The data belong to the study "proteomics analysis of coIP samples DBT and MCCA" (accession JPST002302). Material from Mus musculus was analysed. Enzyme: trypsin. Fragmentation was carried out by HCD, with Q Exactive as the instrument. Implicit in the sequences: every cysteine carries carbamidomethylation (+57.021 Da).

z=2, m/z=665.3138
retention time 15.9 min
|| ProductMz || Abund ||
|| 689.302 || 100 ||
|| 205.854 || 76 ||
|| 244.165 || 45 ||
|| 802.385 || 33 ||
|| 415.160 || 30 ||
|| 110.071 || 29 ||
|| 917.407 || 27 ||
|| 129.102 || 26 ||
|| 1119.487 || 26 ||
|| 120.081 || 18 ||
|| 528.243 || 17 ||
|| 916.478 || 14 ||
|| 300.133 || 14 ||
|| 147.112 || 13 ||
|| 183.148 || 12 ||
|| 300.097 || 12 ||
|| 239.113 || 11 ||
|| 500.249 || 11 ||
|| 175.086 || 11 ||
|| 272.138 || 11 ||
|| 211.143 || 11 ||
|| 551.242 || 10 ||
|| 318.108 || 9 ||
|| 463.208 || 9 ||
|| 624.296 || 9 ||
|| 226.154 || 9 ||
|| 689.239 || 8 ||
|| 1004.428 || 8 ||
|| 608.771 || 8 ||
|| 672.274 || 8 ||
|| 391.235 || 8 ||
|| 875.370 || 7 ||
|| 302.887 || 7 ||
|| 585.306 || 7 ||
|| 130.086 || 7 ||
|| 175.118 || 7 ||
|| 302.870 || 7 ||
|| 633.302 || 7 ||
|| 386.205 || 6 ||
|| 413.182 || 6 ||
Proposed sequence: LPW[+15.9949]DIPEQCR
Match confidence: 90%
Formula: C58H88N16O18S
Theoretical neutral mass: 1328.6183 Da
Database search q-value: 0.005
Organism: Mus musculus
Measured neutral mass: 1328.613 Da
Order not fixed by the main ion series: P6-E7, Q8-C9
Peak identities: y1 (175.12), a2 (183.15), b2 (211.14), internal-PW[+15.9949]D (415.16), y3 (463.21), a4 (500.25), b4 (528.24), y8-H2O 2+ (551.24), y9 2+ (608.77), y5-NH3 (672.27), y5 (689.30), y6 (802.39), y7 (917.41), y8 (1119.49)